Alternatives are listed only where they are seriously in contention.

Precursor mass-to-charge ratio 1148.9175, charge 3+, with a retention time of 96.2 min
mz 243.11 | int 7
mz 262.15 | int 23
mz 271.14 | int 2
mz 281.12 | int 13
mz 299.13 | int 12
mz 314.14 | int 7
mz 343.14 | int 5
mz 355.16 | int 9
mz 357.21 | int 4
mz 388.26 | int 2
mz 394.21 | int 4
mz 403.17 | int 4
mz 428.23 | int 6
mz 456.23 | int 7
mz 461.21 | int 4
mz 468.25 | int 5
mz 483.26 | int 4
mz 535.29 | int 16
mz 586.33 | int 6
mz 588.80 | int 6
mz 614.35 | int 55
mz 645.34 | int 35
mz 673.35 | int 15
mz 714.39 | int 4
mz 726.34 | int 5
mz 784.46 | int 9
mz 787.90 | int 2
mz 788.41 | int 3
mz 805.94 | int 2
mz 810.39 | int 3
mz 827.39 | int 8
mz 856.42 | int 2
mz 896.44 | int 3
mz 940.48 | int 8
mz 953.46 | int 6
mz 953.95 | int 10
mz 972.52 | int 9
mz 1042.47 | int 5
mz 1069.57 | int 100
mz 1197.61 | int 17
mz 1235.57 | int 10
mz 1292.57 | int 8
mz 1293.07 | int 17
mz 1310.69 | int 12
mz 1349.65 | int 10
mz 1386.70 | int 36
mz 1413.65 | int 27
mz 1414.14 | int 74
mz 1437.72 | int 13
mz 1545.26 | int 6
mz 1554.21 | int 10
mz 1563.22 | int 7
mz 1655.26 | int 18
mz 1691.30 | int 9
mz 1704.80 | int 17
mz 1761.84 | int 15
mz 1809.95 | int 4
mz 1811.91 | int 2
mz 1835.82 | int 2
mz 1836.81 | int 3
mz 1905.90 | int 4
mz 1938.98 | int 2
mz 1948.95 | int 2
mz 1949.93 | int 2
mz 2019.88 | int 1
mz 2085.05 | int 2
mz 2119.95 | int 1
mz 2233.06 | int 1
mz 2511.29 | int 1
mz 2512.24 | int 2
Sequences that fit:
  VKESQTPASSPTFFQAELWIKELTSVYDSR [fairly confident, 90%]
Formula: C156H238N38O50 | Calculated mass: 3443.7249 Da | Intensity explained: 20% | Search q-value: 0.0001 | From protein: Sentrin-specific protease 1 (Senp1, P59110) | Residues: 319-348 | Protein's organism: Mus musculus | Neutral mass: 3443.731 Da | Residues whose order the peaks leave open: V1-E3, S4-T6, P7-F13, F14-Q15, A16-L18, K21-E22, S25-D28, S29-R30
Peak identities:
y2 +SR: 262.15
y6: 726.34
y7 +T: 827.39
y8 +L: 940.48
y10 +KE: 1197.61
y11 +I: 1310.69
y15: 1809.95
y17 +FQ: 2085.05
y24^2: 1386.70
b3 +VKE: 357.21
b6 +SQT: 673.35
b18: 1948.95
y6-17^2: 355.16
b9-17^2: 456.23

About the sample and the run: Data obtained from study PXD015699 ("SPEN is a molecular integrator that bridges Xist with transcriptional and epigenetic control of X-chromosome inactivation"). The sample under study is from Mus musculus. The sample: material: nuclear extract; extract: GFP-trap immunoprecipitate. Proteolysis was carried out with trypsin. Instrument used: Q Exactive HF-X. Fragmentation used: HCD.